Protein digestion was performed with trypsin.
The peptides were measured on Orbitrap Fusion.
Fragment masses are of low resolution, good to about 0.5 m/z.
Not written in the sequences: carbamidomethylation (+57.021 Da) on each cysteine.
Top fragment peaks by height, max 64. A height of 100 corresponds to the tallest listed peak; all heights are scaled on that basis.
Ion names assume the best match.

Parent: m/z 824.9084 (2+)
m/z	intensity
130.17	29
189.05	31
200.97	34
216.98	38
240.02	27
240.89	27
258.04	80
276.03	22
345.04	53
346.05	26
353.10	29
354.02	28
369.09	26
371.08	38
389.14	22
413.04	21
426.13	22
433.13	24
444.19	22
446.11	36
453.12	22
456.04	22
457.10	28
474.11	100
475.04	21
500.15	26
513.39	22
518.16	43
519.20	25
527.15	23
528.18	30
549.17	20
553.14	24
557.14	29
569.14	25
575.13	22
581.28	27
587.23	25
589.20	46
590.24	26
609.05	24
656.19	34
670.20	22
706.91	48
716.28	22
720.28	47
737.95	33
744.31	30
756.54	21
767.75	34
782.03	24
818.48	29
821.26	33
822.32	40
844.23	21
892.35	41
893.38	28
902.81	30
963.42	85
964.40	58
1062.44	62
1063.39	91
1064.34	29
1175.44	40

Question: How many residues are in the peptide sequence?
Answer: It has 15 residues.

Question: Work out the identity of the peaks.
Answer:
a2 189.05
b2 216.98
y2 276.03
b3 345.04
y3 389.14
a4 446.11
b4-H2O 456.04
b4-NH3 457.10
b4 474.11
b4+i 475.04
y4-H2O 500.15
y4 518.16
b5-H2O 569.14
b5 587.23
y5 589.20
y6 720.28
y7 821.26
y8 892.35
y8+i 893.38
y9 963.42
y9+i 964.40
y10 1062.44
y11 1175.44

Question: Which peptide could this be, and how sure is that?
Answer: SEQEIVAATMAELEK
Confidence: 99%
Also possible: n/a

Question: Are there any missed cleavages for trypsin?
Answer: No.